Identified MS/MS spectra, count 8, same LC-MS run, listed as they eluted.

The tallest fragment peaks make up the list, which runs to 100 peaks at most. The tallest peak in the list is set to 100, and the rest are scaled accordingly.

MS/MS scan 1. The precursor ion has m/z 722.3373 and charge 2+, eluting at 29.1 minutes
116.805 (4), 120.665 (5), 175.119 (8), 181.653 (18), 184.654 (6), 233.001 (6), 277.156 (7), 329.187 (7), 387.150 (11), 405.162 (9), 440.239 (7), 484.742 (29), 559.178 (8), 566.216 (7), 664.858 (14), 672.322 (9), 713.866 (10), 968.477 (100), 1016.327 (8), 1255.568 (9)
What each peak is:
* 175.12 = y1+
* 387.15 = b4-H2O+
* 405.16 = b4+
* 440.24 = y4+
* 484.74 = y9++
* 672.32 = y6+
* 968.48 = y9+
* 1255.57 = y12+
Call: STDTAPAQTMHAGR (highly likely, 90%)
Bonds covered: 6 of 13 | Measured neutral mass: 1442.660 Da

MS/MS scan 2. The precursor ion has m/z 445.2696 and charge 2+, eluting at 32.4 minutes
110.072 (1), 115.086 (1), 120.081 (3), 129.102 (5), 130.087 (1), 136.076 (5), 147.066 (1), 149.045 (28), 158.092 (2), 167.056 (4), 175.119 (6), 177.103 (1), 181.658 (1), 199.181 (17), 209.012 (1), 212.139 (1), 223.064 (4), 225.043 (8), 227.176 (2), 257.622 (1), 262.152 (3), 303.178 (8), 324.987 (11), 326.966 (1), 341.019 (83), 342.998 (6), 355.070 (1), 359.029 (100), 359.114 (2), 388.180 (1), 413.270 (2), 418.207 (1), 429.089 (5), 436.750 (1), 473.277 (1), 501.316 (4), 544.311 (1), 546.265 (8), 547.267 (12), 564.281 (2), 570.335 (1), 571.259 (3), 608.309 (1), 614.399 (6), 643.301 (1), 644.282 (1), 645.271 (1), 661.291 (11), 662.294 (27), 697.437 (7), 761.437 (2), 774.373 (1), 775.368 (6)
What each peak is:
* 158.09 = y1-NH3+
* 175.12 = y1+
* 212.14 = b2-CH4SO+
* 413.27 = p-CH4SO++
* 436.75 = p-NH3++
* 501.32 = y5+
* 614.40 = y6+
* 697.44 = y7-CH4SO+
* 761.44 = y7+
Call: KM(ox)IAAALR (highly likely, 90%)
Bonds covered: 4 of 7 | Measured neutral mass: 888.525 Da
Likely also present: LIDGADAGR, charge 2, m/z 444.23; its peaks: b2+ 227.18, y3+ 303.18, y4+ 418.21, y6+ 546.27, y7+ 661.29, y8+ 774.37

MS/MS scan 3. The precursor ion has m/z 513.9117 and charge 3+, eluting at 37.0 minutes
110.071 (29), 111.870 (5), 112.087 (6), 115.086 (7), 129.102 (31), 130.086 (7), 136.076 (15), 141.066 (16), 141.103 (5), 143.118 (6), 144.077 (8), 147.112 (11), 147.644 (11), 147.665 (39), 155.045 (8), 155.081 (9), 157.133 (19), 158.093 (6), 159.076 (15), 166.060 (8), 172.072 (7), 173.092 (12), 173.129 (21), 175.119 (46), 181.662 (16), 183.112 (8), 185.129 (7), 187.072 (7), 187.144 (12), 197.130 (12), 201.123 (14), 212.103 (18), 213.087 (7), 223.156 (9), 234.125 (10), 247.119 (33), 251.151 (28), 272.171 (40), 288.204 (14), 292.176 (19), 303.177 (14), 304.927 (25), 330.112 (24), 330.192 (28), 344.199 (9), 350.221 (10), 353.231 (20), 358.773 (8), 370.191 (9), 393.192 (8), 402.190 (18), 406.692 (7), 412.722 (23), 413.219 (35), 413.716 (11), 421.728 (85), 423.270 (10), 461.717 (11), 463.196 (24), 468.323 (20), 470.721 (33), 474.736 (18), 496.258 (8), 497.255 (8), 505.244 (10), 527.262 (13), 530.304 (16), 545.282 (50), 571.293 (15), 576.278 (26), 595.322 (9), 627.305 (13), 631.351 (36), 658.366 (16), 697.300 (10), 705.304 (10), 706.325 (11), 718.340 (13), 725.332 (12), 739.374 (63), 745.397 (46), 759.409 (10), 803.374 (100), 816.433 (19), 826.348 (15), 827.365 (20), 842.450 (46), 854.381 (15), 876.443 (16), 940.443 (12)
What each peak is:
* 110.07 = immonium H
* 112.09 = immonium R-NH3
* 144.08 = a2+
* 155.05 = b2-NH3+
* 158.09 = y1-NH3+
* 172.07 = b2+
* 175.12 = y1+
* 272.17 = y2+
* 350.22 = internal VIH
* 370.19 = y7-CH4SO++
* 393.19 = internal HPAS
* 402.19 = y7++
* 461.72 = y8-H2O++
* 470.72 = y8++
* 527.26 = y9++
* 706.33 = y6+
* 803.37 = y7+
Call: NGDTVIHPASM(ox)EPR (almost certain, 99%)
Bonds covered: 7 of 13 | Measured neutral mass: 1538.713 Da
Likely also present: IAPNTGNAIR, charge 2, m/z 513.79; its peaks: b2+ 185.13, y2+ 288.20, y5+ 530.30, y6+ 631.35, b8+ 739.37, y7+ 745.40, y8+ 842.45

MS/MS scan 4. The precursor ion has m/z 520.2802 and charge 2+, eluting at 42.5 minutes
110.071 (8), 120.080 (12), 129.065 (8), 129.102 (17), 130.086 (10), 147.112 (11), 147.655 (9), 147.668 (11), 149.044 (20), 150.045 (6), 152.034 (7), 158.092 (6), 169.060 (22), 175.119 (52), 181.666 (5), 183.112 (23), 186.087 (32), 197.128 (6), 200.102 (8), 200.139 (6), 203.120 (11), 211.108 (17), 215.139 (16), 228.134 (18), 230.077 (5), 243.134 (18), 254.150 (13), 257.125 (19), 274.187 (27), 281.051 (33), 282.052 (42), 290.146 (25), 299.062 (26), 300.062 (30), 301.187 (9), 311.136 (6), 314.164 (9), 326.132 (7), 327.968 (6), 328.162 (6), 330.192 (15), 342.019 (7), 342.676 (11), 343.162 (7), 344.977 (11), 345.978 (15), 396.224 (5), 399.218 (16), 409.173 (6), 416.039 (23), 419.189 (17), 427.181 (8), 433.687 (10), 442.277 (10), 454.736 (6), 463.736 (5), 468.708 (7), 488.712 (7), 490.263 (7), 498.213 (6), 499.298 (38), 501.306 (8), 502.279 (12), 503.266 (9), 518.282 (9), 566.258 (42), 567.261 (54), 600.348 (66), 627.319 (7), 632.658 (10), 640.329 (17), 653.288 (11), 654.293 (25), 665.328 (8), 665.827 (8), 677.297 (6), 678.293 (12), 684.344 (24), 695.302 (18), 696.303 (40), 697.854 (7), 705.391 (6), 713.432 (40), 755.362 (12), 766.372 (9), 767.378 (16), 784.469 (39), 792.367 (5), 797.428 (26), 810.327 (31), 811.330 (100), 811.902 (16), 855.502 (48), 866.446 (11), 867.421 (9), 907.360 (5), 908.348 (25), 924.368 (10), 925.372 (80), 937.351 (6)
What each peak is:
* 110.07 = immonium H
* 158.09 = y1-NH3+
* 175.12 = y1+
* 215.14 = a2+
* 243.13 = b2+
* 274.19 = y2+
* 314.16 = y5++
* 342.68 = y6++
* 399.22 = y7++
* 454.74 = y8-H2O++
* 463.74 = y8++
* 490.26 = y4+
* 627.32 = y5+
* 684.34 = y6+
* 766.37 = b7+
* 797.43 = y7+
Call: LELGHESVR (highly likely, 90%)
Bonds covered: 7 of 8 | Measured neutral mass: 1038.546 Da
Likely also present: GQAALTGPVAR, charge 2, m/z 520.80; its peaks: b2+ 186.09, b3+ 257.13, b4+ 328.16, y4+ 442.28, y5+ 499.30, y6+ 600.35, y7+ 713.43, y8+ 784.47, y9+ 855.50

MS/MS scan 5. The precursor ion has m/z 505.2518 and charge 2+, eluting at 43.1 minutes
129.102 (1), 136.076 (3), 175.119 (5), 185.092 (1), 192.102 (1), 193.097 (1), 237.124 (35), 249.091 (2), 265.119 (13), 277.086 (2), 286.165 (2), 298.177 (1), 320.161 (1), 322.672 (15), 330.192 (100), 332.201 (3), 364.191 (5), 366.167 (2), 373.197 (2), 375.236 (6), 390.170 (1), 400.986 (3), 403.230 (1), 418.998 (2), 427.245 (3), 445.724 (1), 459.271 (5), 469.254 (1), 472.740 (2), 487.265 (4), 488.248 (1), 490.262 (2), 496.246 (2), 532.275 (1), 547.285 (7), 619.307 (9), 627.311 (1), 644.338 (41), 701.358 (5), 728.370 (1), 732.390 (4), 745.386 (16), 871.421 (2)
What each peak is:
* 136.08 = immonium Y
* 175.12 = y1+
* 237.12 = a2+
* 265.12 = b2+
* 322.67 = y6++
* 364.19 = y7-H2O++
* 366.17 = b3+
* 373.20 = y7++
* 375.24 = y3+
* 445.72 = y8-H2O++
* 490.26 = y4+
* 496.25 = p-H2O++
* 547.29 = y5+
* 627.31 = y6-NH3+
* 644.34 = y6+
* 745.39 = y7+
Call: TYTPGDSLR (almost certain, 99%)
Bonds covered: 6 of 8 | Measured neutral mass: 1008.489 Da

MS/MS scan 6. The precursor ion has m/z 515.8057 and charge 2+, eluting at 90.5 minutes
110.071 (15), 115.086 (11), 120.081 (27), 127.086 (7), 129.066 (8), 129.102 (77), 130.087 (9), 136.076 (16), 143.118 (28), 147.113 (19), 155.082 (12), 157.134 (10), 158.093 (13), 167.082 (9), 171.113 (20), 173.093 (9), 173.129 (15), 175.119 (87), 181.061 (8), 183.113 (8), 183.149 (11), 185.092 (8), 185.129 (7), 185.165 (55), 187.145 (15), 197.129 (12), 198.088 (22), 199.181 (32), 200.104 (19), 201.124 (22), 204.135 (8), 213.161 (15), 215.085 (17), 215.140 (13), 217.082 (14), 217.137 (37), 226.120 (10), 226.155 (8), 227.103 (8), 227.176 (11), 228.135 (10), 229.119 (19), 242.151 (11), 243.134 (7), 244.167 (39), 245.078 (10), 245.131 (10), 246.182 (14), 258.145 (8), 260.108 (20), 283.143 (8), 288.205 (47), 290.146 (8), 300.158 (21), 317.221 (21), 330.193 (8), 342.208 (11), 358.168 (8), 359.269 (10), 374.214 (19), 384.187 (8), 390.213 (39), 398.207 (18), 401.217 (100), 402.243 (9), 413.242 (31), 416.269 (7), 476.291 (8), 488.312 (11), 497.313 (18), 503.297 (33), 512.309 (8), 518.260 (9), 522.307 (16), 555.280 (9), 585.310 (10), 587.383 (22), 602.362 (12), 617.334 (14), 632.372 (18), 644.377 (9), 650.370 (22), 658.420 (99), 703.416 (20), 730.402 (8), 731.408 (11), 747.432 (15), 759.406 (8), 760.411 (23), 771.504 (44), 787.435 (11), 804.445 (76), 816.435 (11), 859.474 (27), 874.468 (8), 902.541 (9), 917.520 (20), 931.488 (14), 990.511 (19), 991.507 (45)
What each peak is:
* 129.07 = b2+
* 129.10 = y1-H2O+
* 130.09 = y1-NH3+
* 147.11 = y1+
* 246.18 = y2+
* 260.11 = b3+
* 359.27 = y3+
* 488.31 = y4+
* 587.38 = y5+
* 658.42 = y6+
* 771.50 = y7+
* 902.54 = y8+
Call: GAMIAVELVK (highly likely, 90%)
Bonds covered: 8 of 9 | Measured neutral mass: 1029.597 Da

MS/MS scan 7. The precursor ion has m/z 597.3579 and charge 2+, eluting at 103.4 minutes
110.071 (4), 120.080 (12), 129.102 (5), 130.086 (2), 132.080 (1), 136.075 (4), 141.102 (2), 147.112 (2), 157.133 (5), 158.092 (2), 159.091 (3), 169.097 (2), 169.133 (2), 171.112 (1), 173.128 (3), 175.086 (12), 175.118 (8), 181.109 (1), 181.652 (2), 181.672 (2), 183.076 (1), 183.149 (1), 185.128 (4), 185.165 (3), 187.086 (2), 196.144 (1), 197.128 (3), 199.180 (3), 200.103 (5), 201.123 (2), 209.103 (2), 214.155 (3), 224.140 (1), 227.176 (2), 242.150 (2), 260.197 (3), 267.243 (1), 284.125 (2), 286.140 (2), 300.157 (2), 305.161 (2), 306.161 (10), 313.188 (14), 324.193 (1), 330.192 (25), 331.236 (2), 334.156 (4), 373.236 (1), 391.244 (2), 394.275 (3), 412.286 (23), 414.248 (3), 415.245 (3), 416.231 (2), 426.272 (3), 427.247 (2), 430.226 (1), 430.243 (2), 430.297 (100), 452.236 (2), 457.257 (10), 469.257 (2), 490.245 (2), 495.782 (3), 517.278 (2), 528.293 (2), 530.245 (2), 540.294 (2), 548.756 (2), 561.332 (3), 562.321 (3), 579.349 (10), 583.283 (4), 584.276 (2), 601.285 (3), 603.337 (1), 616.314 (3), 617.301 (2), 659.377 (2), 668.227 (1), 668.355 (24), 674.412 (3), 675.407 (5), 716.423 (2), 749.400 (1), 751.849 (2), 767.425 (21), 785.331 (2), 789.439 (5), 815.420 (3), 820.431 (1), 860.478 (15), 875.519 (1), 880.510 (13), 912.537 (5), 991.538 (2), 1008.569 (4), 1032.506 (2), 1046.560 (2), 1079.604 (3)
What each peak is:
* 141.10 = a2+
* 158.09 = y1-NH3+
* 169.10 = b2+
* 175.12 = y1+
* 306.16 = y2+
* 490.25 = y4+
* 603.34 = y5+
* 716.42 = y6+
* 912.54 = y8+
Call: APLPVLLPSMR (highly likely, 90%)
Bonds covered: 7 of 10 | Measured neutral mass: 1192.701 Da
Likely also present: IAQLVAGAFFR, charge 2, m/z 596.85; its peaks: b2+ 185.13, b3+ 313.19, b4+ 426.27, y3+ 469.26, y4+ 540.29, y6+ 668.36, y7+ 767.43, y8+ 880.51, y9+ 1008.57, y10+ 1079.60

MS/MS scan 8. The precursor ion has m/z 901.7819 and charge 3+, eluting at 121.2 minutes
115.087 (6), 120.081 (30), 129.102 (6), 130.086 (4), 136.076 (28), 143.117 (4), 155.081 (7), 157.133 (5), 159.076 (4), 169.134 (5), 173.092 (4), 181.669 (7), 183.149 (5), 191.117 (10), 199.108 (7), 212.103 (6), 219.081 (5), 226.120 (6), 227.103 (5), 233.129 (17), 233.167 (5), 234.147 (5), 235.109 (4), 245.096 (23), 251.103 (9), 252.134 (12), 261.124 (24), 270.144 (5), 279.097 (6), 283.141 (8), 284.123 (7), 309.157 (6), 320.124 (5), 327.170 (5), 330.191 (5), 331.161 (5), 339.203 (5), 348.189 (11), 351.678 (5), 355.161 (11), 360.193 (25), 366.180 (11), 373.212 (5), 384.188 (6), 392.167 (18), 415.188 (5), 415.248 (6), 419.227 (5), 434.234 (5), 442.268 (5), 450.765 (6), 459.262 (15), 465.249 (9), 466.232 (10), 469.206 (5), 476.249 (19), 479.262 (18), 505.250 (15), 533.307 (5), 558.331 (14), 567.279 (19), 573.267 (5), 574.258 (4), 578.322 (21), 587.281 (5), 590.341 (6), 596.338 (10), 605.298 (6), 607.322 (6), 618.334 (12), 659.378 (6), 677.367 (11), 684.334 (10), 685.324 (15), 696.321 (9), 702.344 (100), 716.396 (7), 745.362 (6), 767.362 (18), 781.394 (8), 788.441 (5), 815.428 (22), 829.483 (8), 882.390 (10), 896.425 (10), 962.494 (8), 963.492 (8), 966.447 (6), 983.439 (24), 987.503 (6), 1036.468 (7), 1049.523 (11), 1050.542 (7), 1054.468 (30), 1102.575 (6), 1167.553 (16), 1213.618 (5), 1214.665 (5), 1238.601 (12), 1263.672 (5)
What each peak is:
* 120.08 = immonium F
* 129.10 = y1-H2O+
* 130.09 = y1-NH3+
* 136.08 = immonium Y
* 212.10 = b3+
* 226.12 = internal GPA
* 234.15 = y2+
* 252.13 = internal PAT-H2O
* 270.14 = internal PAT
* 283.14 = b4+
* 284.12 = internal PEG
* 327.17 = internal GPAT
* 331.16 = y3-NH3+
* 348.19 = y3+
* 351.68 = y7++
* 355.16 = internal PEGA
* 366.18 = b5-H2O+
* 384.19 = b5+
* 392.17 = internal PM(ox)F
* 419.23 = y4+
* 469.21 = internal PEGAN
* 476.25 = y5+
* 479.26 = b6-H2O+
* 505.25 = internal PM(ox)FL
* 587.28 = y6-H2O+
* 596.34 = b7+
* 605.30 = y6+
* 618.33 = internal PM(ox)FLL
* 684.33 = y7-H2O+
* 685.32 = y7-NH3+
* 702.34 = y7+
* 781.39 = internal PM(ox)FLLY
* 815.43 = y8+
* 962.49 = y9+
* 963.49 = y9+ isotope
* 987.50 = b10+
* 1049.52 = y10+
Call: GGPATIVPM(ox)FLLYDYSFLPEGANSK (almost certain, 99%)
Bonds covered: 14 of 24 | Measured neutral mass: 2702.324 Da

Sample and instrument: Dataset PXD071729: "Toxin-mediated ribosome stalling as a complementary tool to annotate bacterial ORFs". The biological source of the sample is Mycobacterium tuberculosis H37Rv. Protease used: trypsin. Run on Orbitrap Eclipse.